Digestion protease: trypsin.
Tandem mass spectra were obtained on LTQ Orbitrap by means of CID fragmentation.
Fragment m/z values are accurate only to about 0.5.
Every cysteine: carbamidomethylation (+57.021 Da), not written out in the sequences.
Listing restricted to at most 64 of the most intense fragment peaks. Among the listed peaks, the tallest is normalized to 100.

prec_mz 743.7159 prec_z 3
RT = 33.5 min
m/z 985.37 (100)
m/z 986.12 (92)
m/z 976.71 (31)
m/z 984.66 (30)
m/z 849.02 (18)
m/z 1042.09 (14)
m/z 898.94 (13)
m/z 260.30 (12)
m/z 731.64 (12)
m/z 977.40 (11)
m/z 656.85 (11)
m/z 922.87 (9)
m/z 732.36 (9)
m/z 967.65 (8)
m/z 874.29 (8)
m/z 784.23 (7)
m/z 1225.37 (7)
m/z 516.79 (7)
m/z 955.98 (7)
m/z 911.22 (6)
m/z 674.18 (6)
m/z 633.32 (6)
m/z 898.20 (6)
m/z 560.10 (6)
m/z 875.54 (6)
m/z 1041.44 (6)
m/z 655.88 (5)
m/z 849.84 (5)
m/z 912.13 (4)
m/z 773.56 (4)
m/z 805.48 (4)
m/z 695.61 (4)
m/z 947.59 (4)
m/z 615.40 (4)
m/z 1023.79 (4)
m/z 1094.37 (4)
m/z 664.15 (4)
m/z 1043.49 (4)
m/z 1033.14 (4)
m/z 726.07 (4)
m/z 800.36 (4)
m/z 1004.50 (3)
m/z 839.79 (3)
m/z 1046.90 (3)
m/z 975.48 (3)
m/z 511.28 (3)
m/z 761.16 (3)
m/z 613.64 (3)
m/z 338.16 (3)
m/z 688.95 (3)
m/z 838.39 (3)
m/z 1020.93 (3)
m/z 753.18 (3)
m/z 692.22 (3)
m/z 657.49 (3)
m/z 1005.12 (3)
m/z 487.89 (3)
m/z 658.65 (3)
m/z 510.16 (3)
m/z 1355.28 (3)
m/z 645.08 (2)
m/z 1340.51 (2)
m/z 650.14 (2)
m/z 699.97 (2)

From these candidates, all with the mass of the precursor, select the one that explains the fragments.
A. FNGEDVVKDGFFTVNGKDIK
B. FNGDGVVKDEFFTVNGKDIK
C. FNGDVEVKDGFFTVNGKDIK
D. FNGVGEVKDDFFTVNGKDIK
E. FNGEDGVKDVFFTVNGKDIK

C, namely FNGDVEVKDGFFTVNGKDIK. Totals of matched b and y ions: 19 for A, 15 for B, 21 for C, 14 for D and 15 for E.

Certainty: confident
Peaks accounted for:
ion	m/z
y2	260.30
y5	560.10
b6-NH3	645.08
y18+++	656.85
y6	674.18
b7	761.16
y14++	784.23
y15++	849.02
y8	874.29
y16++	898.94
y17++	955.98
b18-H2O++ or b18-NH3++	976.71
y18++	984.66
b18++	985.37
y19++	1041.44
b19++	1042.09
y11	1225.37
y12	1340.51